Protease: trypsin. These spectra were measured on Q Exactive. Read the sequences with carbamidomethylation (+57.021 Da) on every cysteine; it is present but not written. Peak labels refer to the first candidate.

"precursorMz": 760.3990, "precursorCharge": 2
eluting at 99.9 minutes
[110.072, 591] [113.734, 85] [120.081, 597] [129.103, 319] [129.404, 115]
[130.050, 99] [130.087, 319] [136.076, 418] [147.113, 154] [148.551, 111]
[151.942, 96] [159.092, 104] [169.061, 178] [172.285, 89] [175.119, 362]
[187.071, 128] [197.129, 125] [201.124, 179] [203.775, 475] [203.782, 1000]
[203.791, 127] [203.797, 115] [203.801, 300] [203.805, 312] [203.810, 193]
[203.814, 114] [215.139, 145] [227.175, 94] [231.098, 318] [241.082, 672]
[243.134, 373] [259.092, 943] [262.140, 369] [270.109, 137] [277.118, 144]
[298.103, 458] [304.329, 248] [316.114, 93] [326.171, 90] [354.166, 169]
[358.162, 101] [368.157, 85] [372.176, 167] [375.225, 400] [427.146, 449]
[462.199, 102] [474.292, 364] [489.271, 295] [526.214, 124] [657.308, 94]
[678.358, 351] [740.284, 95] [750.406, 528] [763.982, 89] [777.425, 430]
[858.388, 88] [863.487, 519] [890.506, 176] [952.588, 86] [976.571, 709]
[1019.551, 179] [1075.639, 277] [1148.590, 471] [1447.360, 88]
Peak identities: 147.11 y1 +K, 262.14 y2 +D, 375.23 y3 +L, 474.29 y4 +V, 750.41 y6 +FE, 863.49 y7 +L, 976.57 y8 +L, 1075.64 y9 +V, 187.07 b2 +EG, 316.11 b3 +E, 657.31 b6 +EVL, 129.10 y1-H2O, 130.09 y1-NH3, 169.06 b2-H2O, 298.10 b3-H2O, 427.15 b4-H2O, 526.21 b5-H2O, 358.16 internal-EEV, 489.27 internal-LFEV, 120.08 immonium F
Assignment: EGEEVLLFEVLDK
How sure: 99%
Modified residues: none; Molecular formula: C69H110N14O24; Intensity explained: 38%; Bonds covered: 10 of 12; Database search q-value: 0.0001; Measured neutral mass: 1518.783 Da